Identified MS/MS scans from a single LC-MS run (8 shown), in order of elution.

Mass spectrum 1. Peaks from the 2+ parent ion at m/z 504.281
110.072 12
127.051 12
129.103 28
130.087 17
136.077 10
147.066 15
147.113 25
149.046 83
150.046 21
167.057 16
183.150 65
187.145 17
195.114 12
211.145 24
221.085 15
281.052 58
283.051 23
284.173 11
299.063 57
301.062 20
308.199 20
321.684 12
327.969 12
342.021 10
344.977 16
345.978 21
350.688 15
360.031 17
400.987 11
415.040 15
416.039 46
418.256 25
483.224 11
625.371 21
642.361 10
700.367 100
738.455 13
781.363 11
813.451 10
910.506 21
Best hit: GDPIEIVHK (confidence 90%)
Formula: C45H74N12O14 | Monoisotopic mass: 1006.5447 Da | Backbone bonds with an ion: 5 of 8 | Order not fixed by the main ion series: G1-D2, E5-V7
Matched peaks: 147.113: y(1), 284.173: y(2), 625.371: y(5), 738.455: y(6), 418.256: y(7)++, 129.103: y(1)-H2O, 130.087: y(1)-NH3, 110.072: Imm-H

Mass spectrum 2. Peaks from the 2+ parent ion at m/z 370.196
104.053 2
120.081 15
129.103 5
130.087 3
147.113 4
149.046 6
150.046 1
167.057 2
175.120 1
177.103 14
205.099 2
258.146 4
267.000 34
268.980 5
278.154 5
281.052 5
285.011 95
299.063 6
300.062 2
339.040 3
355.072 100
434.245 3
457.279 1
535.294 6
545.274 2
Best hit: GFTGVMK (confidence 99%)
Formula: C33H54N8O9S | Monoisotopic mass: 738.3734 Da | Backbone bonds with an ion: 4 of 6 | Order not fixed by the main ion series: G1-F2, G4-V5
Matched peaks: 147.113: y(1), 278.154: y(2), 434.245: y(4), 535.294: y(5), 205.099: b(2), 129.103: y(1)-H2O, 130.087: y(1)-NH3, 177.103: a(2), 104.053: Imm-M, 120.081: Imm-F

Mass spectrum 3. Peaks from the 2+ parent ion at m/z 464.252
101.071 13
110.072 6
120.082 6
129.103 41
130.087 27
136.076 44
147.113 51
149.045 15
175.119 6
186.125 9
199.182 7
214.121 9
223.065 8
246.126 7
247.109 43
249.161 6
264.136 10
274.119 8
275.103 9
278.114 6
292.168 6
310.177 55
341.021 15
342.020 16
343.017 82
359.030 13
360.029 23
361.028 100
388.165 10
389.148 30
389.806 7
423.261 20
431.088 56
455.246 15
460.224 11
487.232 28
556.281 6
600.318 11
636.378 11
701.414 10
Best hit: QYNVIYK (confidence 98%)
Formula: C44H66N10O12 | Monoisotopic mass: 926.4862 Da | Backbone bonds with an ion: 4 of 6 | Order not fixed by the main ion series: Q1-Y2, N3-V4
Matched peaks: 147.113: y(1), 310.177: y(2), 423.261: y(3), 636.378: y(5), 129.103: y(1)-H2O, 130.087: y(1)-NH3, 292.168: y(2)-H2O, 274.119: b(2)-H2O, 275.103: b(2)-NH3, 388.165: b(3)-H2O, 389.148: b(3)-NH3, 487.232: b(4)-H2O, 600.318: b(5)-H2O, 101.071: a(1), 264.136: a(2), 455.246: precursor-H2O++, 186.125: NV-CO internal, 214.121: NV internal, 278.114: YN internal, 136.076: Imm-Y

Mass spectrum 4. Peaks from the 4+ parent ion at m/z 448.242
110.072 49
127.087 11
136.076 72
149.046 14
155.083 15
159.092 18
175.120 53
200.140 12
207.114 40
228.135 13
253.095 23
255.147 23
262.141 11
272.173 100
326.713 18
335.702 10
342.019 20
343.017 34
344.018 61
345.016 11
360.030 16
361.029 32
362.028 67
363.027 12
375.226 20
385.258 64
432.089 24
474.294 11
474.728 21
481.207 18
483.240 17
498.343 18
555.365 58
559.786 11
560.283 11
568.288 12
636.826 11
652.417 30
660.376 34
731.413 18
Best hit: KDDISLEELFQSLPR (confidence 90%)
Formula: C79H128N20O27 | Monoisotopic mass: 1788.9258 Da | Backbone bonds with an ion: 4 of 14 | Order not fixed by the main ion series: K1-L6, E7-S12
Matched peaks: 175.120: y(1), 272.173: y(2), 385.258: y(3), 559.786: y(9)++, 255.147: y(2)-NH3, 228.135: y(4)-NH3++, 560.283: y(9)++ M+1

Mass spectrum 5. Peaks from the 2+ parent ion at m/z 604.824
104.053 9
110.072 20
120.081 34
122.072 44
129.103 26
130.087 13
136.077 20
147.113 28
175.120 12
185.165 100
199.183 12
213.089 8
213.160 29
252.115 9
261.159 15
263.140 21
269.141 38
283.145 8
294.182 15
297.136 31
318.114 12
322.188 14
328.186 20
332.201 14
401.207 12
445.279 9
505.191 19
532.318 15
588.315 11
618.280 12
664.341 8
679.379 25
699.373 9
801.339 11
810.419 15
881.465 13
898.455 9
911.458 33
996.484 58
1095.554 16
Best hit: IVDAMFSLANK (confidence 99%)
Formula: C54H89N13O16S | Monoisotopic mass: 1207.6271 Da | Backbone bonds with an ion: 8 of 10 | Order not fixed by the main ion series: F6-S7, L8-A9
Matched peaks: 147.113: y(1), 261.159: y(2), 445.279: y(4), 679.379: y(6), 810.419: y(7), 881.465: y(8), 996.484: y(9), 1095.554: y(10), 213.160: b(2), 328.186: b(3), 129.103: y(1)-H2O, 130.087: y(1)-NH3, 185.165: a(2), 318.114: DAM internal, 104.053: Imm-M, 120.081: Imm-F

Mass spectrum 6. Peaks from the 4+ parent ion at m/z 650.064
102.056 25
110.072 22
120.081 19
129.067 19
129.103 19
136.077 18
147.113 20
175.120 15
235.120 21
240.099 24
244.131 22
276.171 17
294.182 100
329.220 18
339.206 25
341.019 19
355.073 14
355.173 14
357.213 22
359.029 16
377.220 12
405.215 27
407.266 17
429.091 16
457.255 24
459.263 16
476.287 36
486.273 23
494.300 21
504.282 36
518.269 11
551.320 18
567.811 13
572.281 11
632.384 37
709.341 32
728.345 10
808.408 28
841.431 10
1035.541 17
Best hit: EQEDPHAIAEDDIVNIVHDAPNR (confidence 90%)
Formula: C109H169N33O41 | Monoisotopic mass: 2596.2154 Da | Backbone bonds with an ion: 7 of 22 | Order not fixed by the main ion series: E1-I13, N15-I16, A20-N22
Matched peaks: 175.120: y(1), 457.255: y(4), 572.281: y(5), 709.341: y(6), 355.173: y(6)++, 808.408: y(7), 1035.541: y(9), 518.269: y(9)++, 567.811: y(10)++, 240.099: b(2)-H2O, 102.056: a(1), 110.072: Imm-H

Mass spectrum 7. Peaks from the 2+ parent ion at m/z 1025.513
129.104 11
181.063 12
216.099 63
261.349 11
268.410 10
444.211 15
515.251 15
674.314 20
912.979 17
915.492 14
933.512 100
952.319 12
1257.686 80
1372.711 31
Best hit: SQLDAYDPNLPGTGVFDLK (confidence 90%)
Formula: C92H140N22O31 | Monoisotopic mass: 2049.0055 Da | Backbone bonds with an ion: 6 of 18 | Order not fixed by the main ion series: S1-Q2, L3-D4, P8-L10, P11-K19
Matched peaks: 933.512: y(9), 1257.686: y(12), 1372.711: y(13), 216.099: b(2), 444.211: b(4), 515.251: b(5), 129.104: y(1)-H2O, 915.492: y(9)-H2O

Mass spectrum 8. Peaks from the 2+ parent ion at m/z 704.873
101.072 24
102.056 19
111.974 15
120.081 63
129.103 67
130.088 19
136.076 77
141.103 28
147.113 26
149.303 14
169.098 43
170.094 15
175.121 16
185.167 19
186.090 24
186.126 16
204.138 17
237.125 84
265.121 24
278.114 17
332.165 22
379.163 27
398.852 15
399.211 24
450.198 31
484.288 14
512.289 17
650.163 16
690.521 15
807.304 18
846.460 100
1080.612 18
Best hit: TYNALPMGLIMGK (confidence 90%)
Formula: C63H105N15O17S2 | Monoisotopic mass: 1407.7254 Da | Backbone bonds with an ion: 5 of 12 | Order not fixed by the main ion series: T1-Y2, P6-G12
Matched peaks: 147.113: y(1), 846.460: y(8), 265.121: b(2), 379.163: b(3), 450.198: b(4), 129.103: y(1)-H2O, 130.088: y(1)-NH3, 186.126: y(2)-H2O, 237.125: a(2), 186.090: NA internal, 278.114: YN internal, 399.211: LPMG internal, 512.289: PMGLI internal, 136.076: Imm-Y

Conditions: The sample under study is from Saccharomyces cerevisiae. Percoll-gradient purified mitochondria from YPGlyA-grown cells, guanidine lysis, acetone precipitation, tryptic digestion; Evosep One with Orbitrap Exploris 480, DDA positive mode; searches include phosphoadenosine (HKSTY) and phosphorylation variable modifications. Sample details: material: mitochondria; genotype: wild type; method: Orbitrap Exploris 480, DDA positive mode. Digestion was done with trypsin. Fragmentation method: HCD.